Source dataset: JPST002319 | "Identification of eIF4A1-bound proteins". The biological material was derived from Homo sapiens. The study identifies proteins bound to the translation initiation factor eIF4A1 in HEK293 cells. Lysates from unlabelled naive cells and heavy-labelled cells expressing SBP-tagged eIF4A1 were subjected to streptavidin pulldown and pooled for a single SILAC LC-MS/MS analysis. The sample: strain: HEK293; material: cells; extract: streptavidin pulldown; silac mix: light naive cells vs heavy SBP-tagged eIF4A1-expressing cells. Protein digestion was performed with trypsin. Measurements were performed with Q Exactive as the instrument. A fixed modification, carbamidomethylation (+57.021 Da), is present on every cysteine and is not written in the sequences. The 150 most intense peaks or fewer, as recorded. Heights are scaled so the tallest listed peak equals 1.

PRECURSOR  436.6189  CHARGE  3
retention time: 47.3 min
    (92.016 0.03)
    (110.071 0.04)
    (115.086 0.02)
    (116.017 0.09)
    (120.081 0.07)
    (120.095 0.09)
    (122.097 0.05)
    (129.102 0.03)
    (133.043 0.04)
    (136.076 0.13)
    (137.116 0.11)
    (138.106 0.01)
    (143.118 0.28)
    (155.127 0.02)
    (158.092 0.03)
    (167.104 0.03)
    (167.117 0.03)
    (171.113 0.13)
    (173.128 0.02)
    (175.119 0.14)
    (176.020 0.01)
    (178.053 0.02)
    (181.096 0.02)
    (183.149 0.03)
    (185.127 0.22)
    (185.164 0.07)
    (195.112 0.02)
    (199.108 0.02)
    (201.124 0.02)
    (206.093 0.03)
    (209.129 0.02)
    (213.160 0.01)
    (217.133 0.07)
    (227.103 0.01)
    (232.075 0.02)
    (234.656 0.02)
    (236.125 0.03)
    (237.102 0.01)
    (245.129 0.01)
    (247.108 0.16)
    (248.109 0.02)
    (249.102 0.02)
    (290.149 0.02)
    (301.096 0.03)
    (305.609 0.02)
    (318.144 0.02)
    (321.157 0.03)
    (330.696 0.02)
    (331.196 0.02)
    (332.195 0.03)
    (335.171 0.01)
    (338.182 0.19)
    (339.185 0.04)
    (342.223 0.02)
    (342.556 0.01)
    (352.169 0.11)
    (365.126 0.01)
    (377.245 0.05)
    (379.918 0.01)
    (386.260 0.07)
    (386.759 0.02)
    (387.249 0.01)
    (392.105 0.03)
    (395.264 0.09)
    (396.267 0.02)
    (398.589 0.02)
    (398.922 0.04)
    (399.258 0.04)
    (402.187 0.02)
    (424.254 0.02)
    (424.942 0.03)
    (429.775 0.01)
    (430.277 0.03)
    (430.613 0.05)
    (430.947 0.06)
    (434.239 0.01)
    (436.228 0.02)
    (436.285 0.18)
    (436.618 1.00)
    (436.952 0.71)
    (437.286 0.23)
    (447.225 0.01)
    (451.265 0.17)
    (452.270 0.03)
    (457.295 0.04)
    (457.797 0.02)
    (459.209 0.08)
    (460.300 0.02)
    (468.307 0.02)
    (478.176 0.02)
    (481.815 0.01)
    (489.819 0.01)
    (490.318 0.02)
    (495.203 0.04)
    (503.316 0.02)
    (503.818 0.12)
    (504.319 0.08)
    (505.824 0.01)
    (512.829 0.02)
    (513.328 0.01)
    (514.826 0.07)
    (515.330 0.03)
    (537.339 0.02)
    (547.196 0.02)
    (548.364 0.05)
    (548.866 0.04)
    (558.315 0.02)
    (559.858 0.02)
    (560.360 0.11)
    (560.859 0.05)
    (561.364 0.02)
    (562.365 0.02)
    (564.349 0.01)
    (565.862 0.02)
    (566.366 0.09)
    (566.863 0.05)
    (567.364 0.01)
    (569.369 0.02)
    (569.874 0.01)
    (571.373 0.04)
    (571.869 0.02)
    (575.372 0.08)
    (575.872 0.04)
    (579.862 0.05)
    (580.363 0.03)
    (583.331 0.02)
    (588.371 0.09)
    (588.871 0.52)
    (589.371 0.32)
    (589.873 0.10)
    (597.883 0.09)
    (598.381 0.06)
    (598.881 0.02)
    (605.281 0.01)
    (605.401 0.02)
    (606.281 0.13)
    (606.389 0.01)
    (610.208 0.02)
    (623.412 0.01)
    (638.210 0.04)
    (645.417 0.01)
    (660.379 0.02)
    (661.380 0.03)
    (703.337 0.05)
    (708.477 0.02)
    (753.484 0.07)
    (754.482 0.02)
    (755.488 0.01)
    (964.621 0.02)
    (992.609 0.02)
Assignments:
185.127 y1
395.264 y3
386.260 y6²⁺
512.829 y8²⁺
342.223 y8³⁺
569.369 y9²⁺
379.918 y9³⁺
597.883 y10²⁺
398.922 y10³⁺
171.113 b2
537.339 b5
457.295 b8²⁺
505.824 b9²⁺
167.117 y1-H2O
503.818 y8-H2O²⁺
560.360 y9-H2O²⁺
588.871 y10-H2O²⁺
143.118 a2
430.613 precursor-H2O³⁺
430.947 precursor-NH3³⁺
436.618 precursor³⁺
424.254 internal GLSR[+10.0083]
342.556 y8³⁺ M+1
386.759 y6²⁺ M+1
396.267 y3 M+1
399.258 y10³⁺ M+1
436.952 precursor³⁺ M+1
437.286 precursor³⁺ M+2
457.797 b8²⁺ M+1
504.319 y8-H2O²⁺ M+1
513.328 y8²⁺ M+1
560.859 y9-H2O²⁺ M+1
561.364 y9-H2O²⁺ M+2
569.874 y9²⁺ M+1
589.371 y10-H2O²⁺ M+1
589.873 y10-H2O²⁺ M+2
598.381 y10²⁺ M+1
598.881 y10²⁺ M+2
Match: LGLSR[+10.0083]PLR[+10.0083]PLR[+10.0083] (99%)
PTMs: a heavy SILAC label on R5, a heavy SILAC label on R8 and a heavy SILAC label on R11 | Molecular formula: C39[13C]18H104N8[15N]12O13 | Error: +0.7 ppm | Share of listed intensity explained: 51% | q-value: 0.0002 | Protein match: Protein PRRC2B (PRRC2B, Q5JSZ5) | Location: 331-341 | Precursor neutral mass: 1306.835 Da | Residues the ladder does not order: S4-R5, P6-R8